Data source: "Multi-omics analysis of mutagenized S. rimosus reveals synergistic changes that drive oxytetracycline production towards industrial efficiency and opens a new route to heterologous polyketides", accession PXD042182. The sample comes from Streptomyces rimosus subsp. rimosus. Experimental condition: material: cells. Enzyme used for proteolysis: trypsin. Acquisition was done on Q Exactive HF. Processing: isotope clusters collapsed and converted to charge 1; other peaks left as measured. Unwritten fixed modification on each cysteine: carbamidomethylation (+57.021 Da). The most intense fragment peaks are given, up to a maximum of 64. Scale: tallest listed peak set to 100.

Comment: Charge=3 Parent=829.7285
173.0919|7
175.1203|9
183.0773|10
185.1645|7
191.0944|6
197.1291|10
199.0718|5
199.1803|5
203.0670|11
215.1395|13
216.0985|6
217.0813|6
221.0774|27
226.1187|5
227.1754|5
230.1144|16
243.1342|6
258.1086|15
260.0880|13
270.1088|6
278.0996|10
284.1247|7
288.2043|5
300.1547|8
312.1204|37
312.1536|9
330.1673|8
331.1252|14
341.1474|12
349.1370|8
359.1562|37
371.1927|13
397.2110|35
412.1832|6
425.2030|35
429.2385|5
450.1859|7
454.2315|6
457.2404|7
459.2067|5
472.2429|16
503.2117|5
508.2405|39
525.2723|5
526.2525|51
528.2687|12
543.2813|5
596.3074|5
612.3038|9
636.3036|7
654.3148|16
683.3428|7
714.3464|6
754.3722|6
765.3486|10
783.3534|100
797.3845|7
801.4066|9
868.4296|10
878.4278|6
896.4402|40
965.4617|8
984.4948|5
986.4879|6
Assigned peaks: 173.0919 [int AT], 183.0773 [b2], 197.1291 [int IT-H2O], 199.0718 [int SE-H2O], 203.0670 [y2-H2O], 215.1395 [int IT], 216.0985 [int GAS], 217.0813 [int SE], 221.0774 [y2], 230.1144 [int TQ], 243.1342 [int EI], 258.1086 [int QE], 260.0880 [y3-H2O], 278.0996 [y3], 284.1247 [a3], 300.1547 [int LAD], 312.1204 [b3], 330.1673 [int EIS], 331.1252 [y4-H2O], 341.1474 [int TQE-H2O], 349.1370 [y4], 359.1562 [int TQE], 371.1927 [int QEI], 397.2110 [a4], 425.2030 [b4], 429.2385 [int SEIV], 450.1859 [y5], 472.2429 [int EITQ], 503.2117 [y6-H2O], 508.2405 [b5-H2O], 526.2525 [b5], 636.3036 [b6-H2O], 654.3148 [b6], 765.3486 [b7-H2O], 783.3534 [b7], 878.4278 [b8-H2O], 896.4402 [b8], 965.4617 [b9-H2O]
Ranked matches:
* (pyro)-QAEITQEISEIVGGASALADATAGSD - probable
Formula: C103H167N27O44; Precursor mass error: -0.9 ppm; Intensity explained: 80%; Bond coverage: 11 of 25; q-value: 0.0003; Taxon: Streptomyces rimosus; Precursor neutral mass: 2486.164 Da; Order not shown by the fragments: Q1-A2, S9-A21, S25-D26